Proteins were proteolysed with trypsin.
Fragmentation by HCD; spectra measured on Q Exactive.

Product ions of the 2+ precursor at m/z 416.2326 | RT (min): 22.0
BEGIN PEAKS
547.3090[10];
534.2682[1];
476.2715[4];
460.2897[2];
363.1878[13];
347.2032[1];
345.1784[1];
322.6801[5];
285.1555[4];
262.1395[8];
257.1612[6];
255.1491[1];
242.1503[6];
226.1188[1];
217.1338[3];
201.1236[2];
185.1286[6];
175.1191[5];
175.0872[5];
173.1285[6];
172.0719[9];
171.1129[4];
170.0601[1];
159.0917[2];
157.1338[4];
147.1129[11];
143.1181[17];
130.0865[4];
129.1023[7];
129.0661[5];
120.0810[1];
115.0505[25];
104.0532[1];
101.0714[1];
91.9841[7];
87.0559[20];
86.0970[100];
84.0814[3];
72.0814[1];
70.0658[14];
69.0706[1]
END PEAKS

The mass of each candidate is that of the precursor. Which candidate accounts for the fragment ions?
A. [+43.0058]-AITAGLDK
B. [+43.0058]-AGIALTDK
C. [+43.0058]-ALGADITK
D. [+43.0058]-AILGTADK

Result: B, [+43.0058]-AGIALTDK. Match counts for b and y ions: 3 for A, 8 for B, 5 for C and 3 for D.

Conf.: 0.85
Fragment assignments:
84.08  imm(K-17)
86.10  imm(L/I)
87.06  a1
115.05  b1
129.10  y1-18
130.09  y1-17
143.12  int(GI-28)
147.11  y1
157.13  int(IA-28)
171.11  int(GI)
172.07  b2
185.13  int(IA)
242.15  int(GIA)
257.16  a3
262.14  y2
285.16  b3
345.18  y3-18
363.19  y3
476.27  y4
547.31  y5